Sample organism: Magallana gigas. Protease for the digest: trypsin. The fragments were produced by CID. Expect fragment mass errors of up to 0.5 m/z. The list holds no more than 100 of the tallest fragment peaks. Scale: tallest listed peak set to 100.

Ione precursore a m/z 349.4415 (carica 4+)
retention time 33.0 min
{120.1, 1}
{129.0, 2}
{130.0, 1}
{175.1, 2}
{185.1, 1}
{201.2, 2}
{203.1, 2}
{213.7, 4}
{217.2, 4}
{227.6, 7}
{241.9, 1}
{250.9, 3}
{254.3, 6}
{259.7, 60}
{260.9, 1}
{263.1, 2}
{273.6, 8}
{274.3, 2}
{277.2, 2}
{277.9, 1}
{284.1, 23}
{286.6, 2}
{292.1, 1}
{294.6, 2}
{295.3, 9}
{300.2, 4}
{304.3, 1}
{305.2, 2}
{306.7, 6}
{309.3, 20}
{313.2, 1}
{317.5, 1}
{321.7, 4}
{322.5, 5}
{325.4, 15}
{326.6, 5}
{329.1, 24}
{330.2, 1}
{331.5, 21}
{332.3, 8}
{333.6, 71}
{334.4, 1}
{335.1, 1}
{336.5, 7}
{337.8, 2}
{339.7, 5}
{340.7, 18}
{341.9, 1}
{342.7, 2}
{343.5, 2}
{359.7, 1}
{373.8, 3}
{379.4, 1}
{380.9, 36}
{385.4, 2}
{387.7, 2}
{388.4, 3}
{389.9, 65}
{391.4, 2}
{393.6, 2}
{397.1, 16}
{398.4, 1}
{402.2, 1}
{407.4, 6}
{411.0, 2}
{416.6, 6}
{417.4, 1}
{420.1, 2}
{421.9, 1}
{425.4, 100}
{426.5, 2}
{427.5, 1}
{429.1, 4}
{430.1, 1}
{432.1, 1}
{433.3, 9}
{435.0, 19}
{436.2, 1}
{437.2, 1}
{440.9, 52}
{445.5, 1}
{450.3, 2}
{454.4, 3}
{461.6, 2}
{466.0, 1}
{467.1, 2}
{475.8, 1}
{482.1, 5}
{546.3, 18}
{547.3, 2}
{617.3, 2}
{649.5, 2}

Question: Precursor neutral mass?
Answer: Result 1393.737 Da; calc: (m/z − 1.00728) × 4.

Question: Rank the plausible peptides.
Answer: M[+15.9949]REIAEGFLGKK
Reliability: 0.99

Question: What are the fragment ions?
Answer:
y6^2 325.4
y7^2 +E 389.9
y8^2 +A 425.4
y8^3 284.1
y9^2 +I 482.1
b3 +M[+15.9949]RE 433.3
b4^2 +I 273.6
b5 +A 617.3
b5^2 309.3
b6^2 +E 373.8
y7-H2O^2 380.9
b4 or y10^2 546.3

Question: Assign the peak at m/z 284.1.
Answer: What appears at m/z 284.1 is y8^3, namely the last 8 residues (AEGFLGKK), charge 3+.

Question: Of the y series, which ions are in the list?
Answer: y6, y7, y8 and y9.